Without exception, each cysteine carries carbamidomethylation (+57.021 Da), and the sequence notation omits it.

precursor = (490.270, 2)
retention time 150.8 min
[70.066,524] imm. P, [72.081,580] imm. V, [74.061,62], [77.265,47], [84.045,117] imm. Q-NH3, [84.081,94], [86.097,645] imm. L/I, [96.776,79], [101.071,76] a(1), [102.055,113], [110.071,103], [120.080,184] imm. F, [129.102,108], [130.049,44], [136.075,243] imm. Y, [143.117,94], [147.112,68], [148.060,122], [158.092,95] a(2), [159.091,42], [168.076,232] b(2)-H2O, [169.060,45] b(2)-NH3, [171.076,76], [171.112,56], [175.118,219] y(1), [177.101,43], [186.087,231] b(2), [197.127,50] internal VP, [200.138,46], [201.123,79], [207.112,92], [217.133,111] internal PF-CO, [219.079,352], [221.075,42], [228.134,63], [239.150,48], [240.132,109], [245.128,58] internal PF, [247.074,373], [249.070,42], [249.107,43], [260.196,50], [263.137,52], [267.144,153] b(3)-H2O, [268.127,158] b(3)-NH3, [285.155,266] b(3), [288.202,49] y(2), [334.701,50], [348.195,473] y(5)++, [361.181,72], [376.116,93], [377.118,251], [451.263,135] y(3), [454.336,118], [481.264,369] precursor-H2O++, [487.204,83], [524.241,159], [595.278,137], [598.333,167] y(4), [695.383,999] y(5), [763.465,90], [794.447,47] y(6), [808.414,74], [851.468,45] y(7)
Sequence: QGVPFYLR
Estimated confidence: 0.99
Competing matches: none found
Modifications: none
Elemental formula: C47H70N12O11
Theoretical neutral mass: 978.5287 Da
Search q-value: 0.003
Neutral mass: 978.525 Da

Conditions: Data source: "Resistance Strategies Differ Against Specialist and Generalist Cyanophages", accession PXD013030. Conditions of this sample: organism: Synechococcus; treatment: cyanophage infection. Proteolysis: trypsin. Spectra were acquired by HCD fragmentation; the instrument was Q Exactive.